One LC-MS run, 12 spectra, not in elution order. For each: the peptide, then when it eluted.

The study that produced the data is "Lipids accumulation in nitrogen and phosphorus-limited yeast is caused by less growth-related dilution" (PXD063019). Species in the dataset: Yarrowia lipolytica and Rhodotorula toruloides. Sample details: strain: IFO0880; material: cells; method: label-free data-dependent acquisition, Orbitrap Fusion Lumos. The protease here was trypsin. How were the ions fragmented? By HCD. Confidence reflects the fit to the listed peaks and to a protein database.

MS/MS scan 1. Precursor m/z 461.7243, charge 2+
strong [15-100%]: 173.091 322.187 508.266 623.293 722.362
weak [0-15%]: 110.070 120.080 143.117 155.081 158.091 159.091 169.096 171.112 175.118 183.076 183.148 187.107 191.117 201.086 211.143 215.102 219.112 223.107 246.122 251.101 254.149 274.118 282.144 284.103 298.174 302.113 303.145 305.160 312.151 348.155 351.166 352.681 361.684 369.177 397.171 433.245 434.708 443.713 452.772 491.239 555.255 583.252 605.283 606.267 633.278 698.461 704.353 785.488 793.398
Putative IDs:
1. EAVDWFR (prob. 99%)
Peak identities: {"623.29": "y4", "508.27": "y3", "722.36": "y5", "322.19": "y2", "173.09": "a2", "175.12": "y1", "201.09": "b2", "159.09": "imm W", "183.08": "b2-H2O", "215.10": "VD internal", "282.14": "b3-H2O", "793.40": "y6", "397.17": "b4-H2O", "605.28": "y4-H2O", "305.16": "y2-NH3", "361.68": "y5++", "302.11": "DW internal", "187.11": "VD-CO internal", "583.25": "b5-H2O", "274.12": "DW-CO internal", "606.27": "y4-NH3", "143.12": "AV-CO internal", "120.08": "imm F", "312.15": "y4++", "704.35": "y5-H2O", "491.24": "y3-NH3", "303.15": "y4-H2O++", "352.68": "y5-H2O++", "158.09": "y1-NH3", "171.11": "AV internal"}
RT (min): 56.9

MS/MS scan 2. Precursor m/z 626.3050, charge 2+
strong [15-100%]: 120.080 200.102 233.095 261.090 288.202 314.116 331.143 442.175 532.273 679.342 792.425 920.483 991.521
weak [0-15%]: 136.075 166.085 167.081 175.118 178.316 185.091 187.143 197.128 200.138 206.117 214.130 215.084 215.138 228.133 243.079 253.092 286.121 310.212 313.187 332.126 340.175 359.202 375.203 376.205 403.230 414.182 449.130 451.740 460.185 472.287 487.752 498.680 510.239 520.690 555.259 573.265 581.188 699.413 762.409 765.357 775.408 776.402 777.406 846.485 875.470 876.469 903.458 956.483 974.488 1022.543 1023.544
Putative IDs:
1. EMAQLFEDLR (prob. 99%)
Peak identities: {"679.34": "y5", "792.43": "y6", "991.52": "y8", "288.20": "y2", "920.48": "y7", "532.27": "y4", "200.10": "AQ internal", "233.10": "a2", "442.18": "b4-H2O", "120.08": "imm F", "314.12": "b3-H2O", "331.14": "MAQ internal", "261.09": "b2", "903.46": "y7-NH3", "403.23": "y3", "175.12": "y1", "451.74": "y7-H2O++", "555.26": "b5-H2O", "243.08": "b2-H2O", "460.19": "b4", "332.13": "b3", "573.27": "b5", "487.75": "y8-NH3++", "313.19": "AQL internal", "974.49": "y8-NH3", "340.18": "y5++"}
RT (min): 73.5

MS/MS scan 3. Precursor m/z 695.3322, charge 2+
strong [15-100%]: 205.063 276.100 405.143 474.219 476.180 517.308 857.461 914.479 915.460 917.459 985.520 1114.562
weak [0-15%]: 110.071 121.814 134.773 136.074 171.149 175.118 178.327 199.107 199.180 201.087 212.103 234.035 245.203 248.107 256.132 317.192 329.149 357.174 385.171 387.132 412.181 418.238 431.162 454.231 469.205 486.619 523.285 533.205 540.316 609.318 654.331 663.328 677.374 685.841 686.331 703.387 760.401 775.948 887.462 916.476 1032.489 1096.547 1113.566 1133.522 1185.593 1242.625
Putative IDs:
1. M[Oxidation]GAEAGPGWVTAAR (prob. 99%)
Peak identities: {"914.48": "y9", "985.52": "y10", "857.46": "y8", "1114.56": "y11", "205.06": "b2", "276.10": "b3", "405.14": "b4", "517.31": "y5", "476.18": "b5", "418.24": "y4", "686.33": "precursor-H2O++", "1242.63": "y13", "663.33": "precursor-CH4SO++", "1185.59": "y12", "703.39": "y6", "469.21": "b6-CH4SO", "175.12": "y1", "248.11": "a3", "212.10": "b3-CH4SO", "1096.55": "y11-H2O", "387.13": "b4-H2O", "760.40": "y7", "201.09": "AE internal", "533.21": "b6", "317.19": "y3", "412.18": "b5-CH4SO"}
RT (min): 44.0

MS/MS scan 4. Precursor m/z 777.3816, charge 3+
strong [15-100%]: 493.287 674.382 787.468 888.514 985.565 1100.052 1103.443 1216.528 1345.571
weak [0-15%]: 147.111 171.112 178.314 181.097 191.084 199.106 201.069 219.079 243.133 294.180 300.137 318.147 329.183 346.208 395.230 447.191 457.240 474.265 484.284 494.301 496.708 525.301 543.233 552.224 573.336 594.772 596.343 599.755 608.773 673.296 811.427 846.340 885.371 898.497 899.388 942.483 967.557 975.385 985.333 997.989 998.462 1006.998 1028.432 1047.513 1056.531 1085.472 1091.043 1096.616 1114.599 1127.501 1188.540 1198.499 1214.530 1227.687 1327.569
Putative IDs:
1. MSVEFDHEQLEPTLTVQQAK (prob. 99%)
Peak identities: {"985.57": "y9", "1345.57": "b11", "493.29": "y9++", "674.38": "y6", "1103.44": "b9", "787.47": "y7", "1216.53": "b10", "1100.05": "y19++", "888.51": "y8", "573.34": "y5", "1056.53": "y18++", "552.22": "b9++", "1114.60": "y10", "300.14": "b3-H2O", "1007.00": "y17++", "219.08": "b2", "199.11": "PT internal", "474.27": "y4", "191.08": "a2", "975.39": "b8", "967.56": "y9-H2O", "1327.57": "b11-H2O", "1091.04": "y19-H2O++", "997.99": "y17-H2O++", "346.21": "y3", "181.10": "PT-H2O internal", "484.28": "y9-H2O++", "201.07": "b2-H2O", "673.30": "b11++", "171.11": "PT-CO internal", "608.77": "b10++", "457.24": "y4-NH3", "811.43": "y14++", "942.48": "y16++", "147.11": "y1", "1188.54": "a10", "846.34": "b7", "447.19": "b4", "329.18": "y3-NH3", "243.13": "LE internal", "1227.69": "y11", "318.15": "b3"}
RT (min): 63.6

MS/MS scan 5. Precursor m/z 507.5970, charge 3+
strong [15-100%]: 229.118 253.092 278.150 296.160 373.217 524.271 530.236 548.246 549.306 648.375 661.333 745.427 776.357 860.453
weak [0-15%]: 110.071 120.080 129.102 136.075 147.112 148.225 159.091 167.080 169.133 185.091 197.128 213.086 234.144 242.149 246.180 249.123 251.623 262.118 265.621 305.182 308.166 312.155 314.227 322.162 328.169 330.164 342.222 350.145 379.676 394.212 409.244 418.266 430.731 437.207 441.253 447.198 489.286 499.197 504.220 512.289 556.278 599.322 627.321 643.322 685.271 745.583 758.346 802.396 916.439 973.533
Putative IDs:
1. HDPPTIDPVMLASK (prob. 99%)
Peak identities: {"745.43": "y7", "373.22": "y7++", "548.25": "b5", "530.24": "b5-H2O", "549.31": "y5", "860.45": "y8", "776.36": "b7", "524.27": "PPTID internal", "648.38": "y6", "253.09": "b2", "661.33": "b6", "296.16": "PPT internal", "229.12": "ID internal", "278.15": "PPT-H2O internal", "350.15": "b3", "169.13": "PV-CO internal", "305.18": "y3", "197.13": "PV internal", "418.27": "y4", "110.07": "imm H", "430.73": "y8++", "322.16": "b6-H2O++", "379.68": "b7-H2O++", "234.14": "y2", "185.09": "DP-CO internal", "512.29": "PVMLA internal", "437.21": "b8++", "328.17": "PVM internal", "147.11": "y1", "409.24": "PPTI internal", "643.32": "b6-H2O", "129.10": "y1-H2O", "312.16": "DPV internal", "973.53": "y9", "265.62": "b5-H2O++", "599.32": "PVMLAS internal", "441.25": "PVML internal", "330.16": "TID internal", "213.09": "DP internal", "447.20": "b4", "758.35": "b7-H2O"}
RT (min): 56.7

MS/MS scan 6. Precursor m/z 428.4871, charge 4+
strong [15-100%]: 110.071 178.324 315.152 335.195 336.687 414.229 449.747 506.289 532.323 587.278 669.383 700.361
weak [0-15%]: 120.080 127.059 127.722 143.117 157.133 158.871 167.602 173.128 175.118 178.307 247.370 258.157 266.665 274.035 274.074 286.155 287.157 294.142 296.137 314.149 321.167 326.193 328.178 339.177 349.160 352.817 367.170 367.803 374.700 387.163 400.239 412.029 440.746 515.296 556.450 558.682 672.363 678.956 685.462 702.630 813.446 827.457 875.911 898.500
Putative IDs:
1. SLRDDILAGTHPLFR (prob. 99%)
Peak identities: {"587.28": "b5", "532.32": "y4", "449.75": "y8++", "700.36": "b6", "414.23": "y7++", "506.29": "y9++", "110.07": "imm H", "335.20": "y5++", "669.38": "y5", "440.75": "y8-H2O++", "367.17": "AGTH internal", "515.30": "y4-NH3", "827.46": "y7", "813.45": "b7", "173.13": "a2", "294.14": "b5++", "296.14": "GTH internal", "175.12": "y1", "266.67": "y4++", "672.36": "a6", "387.16": "RDD internal", "120.08": "imm F"}
RT (min): 67.2

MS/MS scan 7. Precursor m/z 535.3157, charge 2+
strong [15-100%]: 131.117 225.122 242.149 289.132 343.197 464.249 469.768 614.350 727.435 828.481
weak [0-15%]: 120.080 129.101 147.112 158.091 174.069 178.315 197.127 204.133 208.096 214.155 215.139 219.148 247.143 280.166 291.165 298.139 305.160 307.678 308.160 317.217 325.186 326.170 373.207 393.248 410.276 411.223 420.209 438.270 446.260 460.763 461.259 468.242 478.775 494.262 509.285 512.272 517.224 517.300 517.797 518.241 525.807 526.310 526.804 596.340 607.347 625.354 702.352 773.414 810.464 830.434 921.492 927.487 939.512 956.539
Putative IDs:
1. LQTLPAELGK (prob. 99%)
Peak identities: {"828.48": "y8", "614.35": "y6", "242.15": "b2", "727.44": "y7", "469.77": "y9-H2O++", "225.12": "b2-NH3", "343.20": "b3", "526.31": "precursor-H2O++", "939.51": "y9-NH3", "325.19": "b3-H2O", "204.13": "y2", "307.68": "y6++", "317.22": "y3", "298.14": "PAE internal", "411.22": "LPAE internal", "438.27": "b4-H2O", "147.11": "y1", "517.30": "y5", "526.80": "precursor-NH3++", "446.26": "y4", "478.78": "y9++", "607.35": "b6-NH3", "810.46": "y8-H2O", "129.10": "y1-H2O", "197.13": "TL-H2O internal", "956.54": "y9", "214.16": "a2", "326.17": "b3-NH3", "215.14": "TL internal", "596.34": "y6-H2O", "468.24": "PAELG internal"}
RT (min): 49.2

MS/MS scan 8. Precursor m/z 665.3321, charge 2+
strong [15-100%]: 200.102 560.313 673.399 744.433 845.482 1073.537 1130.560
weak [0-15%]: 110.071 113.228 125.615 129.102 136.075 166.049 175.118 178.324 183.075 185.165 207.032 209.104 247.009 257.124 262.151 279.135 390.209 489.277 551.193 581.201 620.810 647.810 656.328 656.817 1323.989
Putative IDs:
1. AQGC[Nethylmaleimide]TALAVQSR (prob. 99%)
Peak identities: {"1130.56": "y10", "560.31": "y5", "200.10": "b2", "845.48": "y8", "673.40": "y6", "744.43": "y7", "1073.54": "y9", "390.21": "y3", "183.08": "b2-NH3", "489.28": "y4", "257.12": "b3", "620.81": "y11-H2O++", "656.33": "precursor-H2O++", "262.15": "y2", "656.82": "precursor-NH3++", "175.12": "y1"}
RT (min): 42.6

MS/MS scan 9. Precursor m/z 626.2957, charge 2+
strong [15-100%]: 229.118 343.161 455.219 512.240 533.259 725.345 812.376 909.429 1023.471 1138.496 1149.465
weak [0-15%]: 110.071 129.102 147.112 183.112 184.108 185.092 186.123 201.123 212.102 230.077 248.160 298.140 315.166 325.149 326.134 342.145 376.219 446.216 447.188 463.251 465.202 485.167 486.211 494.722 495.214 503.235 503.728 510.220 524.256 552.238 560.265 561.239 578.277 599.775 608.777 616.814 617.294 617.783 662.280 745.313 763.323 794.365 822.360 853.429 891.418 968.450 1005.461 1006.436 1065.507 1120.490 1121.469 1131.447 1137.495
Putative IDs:
1. IDNPSFDSQTK (prob. 99%)
Peak identities: {"909.43": "y8", "455.22": "y8++", "229.12": "b2", "1023.47": "y9", "1138.50": "y10", "812.38": "y7", "512.24": "y9++", "725.35": "y6", "343.16": "b3", "578.28": "y5", "463.25": "y4", "201.12": "a2", "503.24": "y9-H2O++", "891.42": "y8-H2O", "129.10": "y1-H2O", "503.73": "y9-NH3++", "248.16": "y2", "617.78": "precursor-NH3++", "230.08": "DN internal", "212.10": "NP internal", "147.11": "y1", "447.19": "PSFD internal", "794.37": "y7-H2O", "1121.47": "y10-NH3", "617.29": "precursor-H2O++", "315.17": "a3", "662.28": "PSFDSQ internal", "561.24": "y10-NH3++", "376.22": "y3", "185.09": "PS internal", "510.22": "b5-NH3", "1005.46": "y9-H2O", "560.27": "y5-H2O", "326.13": "b3-NH3", "184.11": "NP-CO internal", "325.15": "b3-H2O", "1120.49": "y10-H2O"}
RT (min): 30.5

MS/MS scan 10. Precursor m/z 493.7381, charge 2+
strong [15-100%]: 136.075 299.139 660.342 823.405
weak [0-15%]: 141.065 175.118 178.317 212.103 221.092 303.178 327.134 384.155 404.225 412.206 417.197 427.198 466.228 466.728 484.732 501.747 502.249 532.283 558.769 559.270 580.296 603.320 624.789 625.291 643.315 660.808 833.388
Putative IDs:
1. YYGAQTQR (prob. 99%)
Peak identities: {"660.34": "y6", "299.14": "a2", "136.08": "imm Y", "823.41": "y7", "327.13": "b2", "532.28": "y4", "603.32": "y5", "404.23": "y3", "412.21": "y7++", "384.16": "b3", "175.12": "y1", "643.32": "y6-NH3", "221.09": "YG internal", "303.18": "y2", "484.73": "precursor-H2O++"}
RT (min): 15.5

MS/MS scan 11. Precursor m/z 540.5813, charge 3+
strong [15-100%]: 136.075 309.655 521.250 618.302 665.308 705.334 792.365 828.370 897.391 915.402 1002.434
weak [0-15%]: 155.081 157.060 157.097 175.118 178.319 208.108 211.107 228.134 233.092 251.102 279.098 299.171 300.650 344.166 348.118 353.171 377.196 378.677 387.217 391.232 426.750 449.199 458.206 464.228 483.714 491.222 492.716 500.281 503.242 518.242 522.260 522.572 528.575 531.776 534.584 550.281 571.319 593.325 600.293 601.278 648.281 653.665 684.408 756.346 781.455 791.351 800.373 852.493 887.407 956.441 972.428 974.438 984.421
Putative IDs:
1. RVMYDYSSPGSAMR (prob. 99%)
Peak identities: {"618.30": "y6", "665.31": "b5", "309.66": "y6++", "136.08": "imm Y", "521.25": "y5", "828.37": "b6", "897.39": "b7-H2O", "1002.43": "b8", "705.33": "y7", "915.40": "b7", "792.37": "y8", "974.44": "a8", "984.42": "b8-H2O", "353.17": "y7++", "387.22": "b3", "550.28": "b4", "464.23": "y4", "449.20": "b7-H2O++", "175.12": "y1", "300.65": "y6-H2O++", "279.10": "YD internal", "233.09": "YS-H2O internal", "887.41": "a7", "492.72": "b8-H2O++", "601.28": "y6-NH3", "377.20": "y3", "155.08": "PG internal", "344.17": "y7-H2O++", "458.21": "b7++", "503.24": "y5-H2O", "648.28": "b5-NH3", "600.29": "y6-H2O", "800.37": "a6", "251.10": "YS internal"}
RT (min): 37.3

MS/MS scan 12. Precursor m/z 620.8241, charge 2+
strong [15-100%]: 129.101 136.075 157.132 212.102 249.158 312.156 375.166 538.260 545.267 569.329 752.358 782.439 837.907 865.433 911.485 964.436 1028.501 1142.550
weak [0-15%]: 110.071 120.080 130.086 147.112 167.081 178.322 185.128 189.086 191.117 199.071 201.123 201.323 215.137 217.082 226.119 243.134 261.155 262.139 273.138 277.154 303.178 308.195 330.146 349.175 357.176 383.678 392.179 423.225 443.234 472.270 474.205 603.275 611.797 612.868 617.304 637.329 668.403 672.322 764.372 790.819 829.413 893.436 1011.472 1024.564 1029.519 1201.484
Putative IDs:
1. DTLENVPPIDK (prob. 99%)
Peak identities: {"569.33": "y5", "752.36": "b7-NH3", "782.44": "y7", "911.49": "y8", "312.16": "b3-H2O", "129.10": "y1-H2O", "262.14": "y2", "423.23": "PPID internal", "1024.56": "y9", "672.32": "b6", "147.11": "y1", "217.08": "b2", "472.27": "y4", "668.40": "y6", "189.09": "a2", "357.18": "LEN internal", "199.07": "b2-H2O", "308.20": "PPI internal", "130.09": "y1-NH3"}
RT (min): 48.7